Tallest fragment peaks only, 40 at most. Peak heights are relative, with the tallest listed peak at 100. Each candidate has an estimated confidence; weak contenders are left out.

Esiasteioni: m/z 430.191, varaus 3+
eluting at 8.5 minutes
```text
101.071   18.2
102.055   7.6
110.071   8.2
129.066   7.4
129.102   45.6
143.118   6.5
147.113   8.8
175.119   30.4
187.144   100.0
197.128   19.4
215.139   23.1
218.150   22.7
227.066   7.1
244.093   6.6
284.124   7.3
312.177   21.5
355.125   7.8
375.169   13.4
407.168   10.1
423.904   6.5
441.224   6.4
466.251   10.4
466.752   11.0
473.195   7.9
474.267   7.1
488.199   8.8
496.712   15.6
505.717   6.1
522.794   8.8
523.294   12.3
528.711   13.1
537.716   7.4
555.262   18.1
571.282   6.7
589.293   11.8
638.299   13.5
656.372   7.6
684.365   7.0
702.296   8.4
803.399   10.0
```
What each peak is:
- y1 +R, 175.119
- y2 +H, 312.177
- y3 +E, 441.224
- y4 +N, 555.262
- y5 +M(ox), 702.296
- y7^2+ +DQ, 473.195
- y8^2+ +E, 537.716
- b2 +TL, 215.139
- y5-CH4SO, 638.299
- y6-NH3^2+, 407.168
- y8-CH4SO^2+, 505.717
- y8-H2O^2+, 528.711
- b2-H2O, 197.128
- a2, 187.144
- internal DQ, 244.093
- immonium Q, 101.071
- immonium E, 102.055
- immonium H, 110.071
Possible sequences:
- TLEDQM(ox)NEHR (confidence 99%)
Modifications: oxidation on M6 | Monoisotopic mass: 1287.5514 Da | Explained intensity: 57% | Backbone bonds with an ion: 7 of 9 | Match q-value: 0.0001 | Taxon: Homo sapiens | Order not fixed by the main ion series: T1-L2, D4-Q5

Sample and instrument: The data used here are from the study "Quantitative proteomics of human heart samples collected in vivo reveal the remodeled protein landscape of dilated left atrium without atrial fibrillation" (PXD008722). Sampled organism(s): Homo sapiens. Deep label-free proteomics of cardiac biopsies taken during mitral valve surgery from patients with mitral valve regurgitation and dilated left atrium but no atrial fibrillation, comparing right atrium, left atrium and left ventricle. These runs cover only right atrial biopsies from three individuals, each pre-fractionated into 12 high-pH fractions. Recorded for this sample: material: right atrium biopsy; clinical group: mitral valve regurgitation; fraction: 12. Cleavage enzyme: trypsin. Fragmentation: HCD; instrument: Q Exactive.